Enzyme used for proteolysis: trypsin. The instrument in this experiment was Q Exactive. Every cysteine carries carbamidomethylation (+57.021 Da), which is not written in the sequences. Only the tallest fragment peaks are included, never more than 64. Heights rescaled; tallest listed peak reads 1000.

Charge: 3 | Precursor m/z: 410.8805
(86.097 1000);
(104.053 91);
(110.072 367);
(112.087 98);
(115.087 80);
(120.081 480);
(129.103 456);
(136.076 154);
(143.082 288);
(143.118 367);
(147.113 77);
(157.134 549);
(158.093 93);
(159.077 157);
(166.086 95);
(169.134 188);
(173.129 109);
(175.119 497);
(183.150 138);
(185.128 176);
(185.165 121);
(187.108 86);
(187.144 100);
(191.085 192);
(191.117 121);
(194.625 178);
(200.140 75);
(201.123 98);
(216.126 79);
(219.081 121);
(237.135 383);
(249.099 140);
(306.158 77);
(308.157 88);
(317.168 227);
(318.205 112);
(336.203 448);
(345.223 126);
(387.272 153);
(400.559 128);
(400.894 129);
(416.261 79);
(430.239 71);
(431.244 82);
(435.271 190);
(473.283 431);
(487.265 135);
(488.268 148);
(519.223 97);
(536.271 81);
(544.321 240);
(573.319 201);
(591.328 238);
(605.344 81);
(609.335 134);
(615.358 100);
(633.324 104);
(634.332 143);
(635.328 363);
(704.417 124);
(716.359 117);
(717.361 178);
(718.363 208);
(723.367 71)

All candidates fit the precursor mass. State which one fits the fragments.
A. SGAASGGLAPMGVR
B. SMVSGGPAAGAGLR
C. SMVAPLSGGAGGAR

B, sequence SMVSGGPAAGAGLR. Matched b and y ions stand at 1 for A, 8 for B and 4 for C.

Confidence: firm, 99%
Fragment ions:
L/I immonium: 86.097
M immonium: 104.053
R-NH3 immonium: 112.087
y1-NH3: 158.093
y1: 175.119
a2: 191.085
b2: 219.081
y3: 345.223
y4: 416.261
y5: 473.283
b6: 519.223
y6: 544.321
y7: 615.358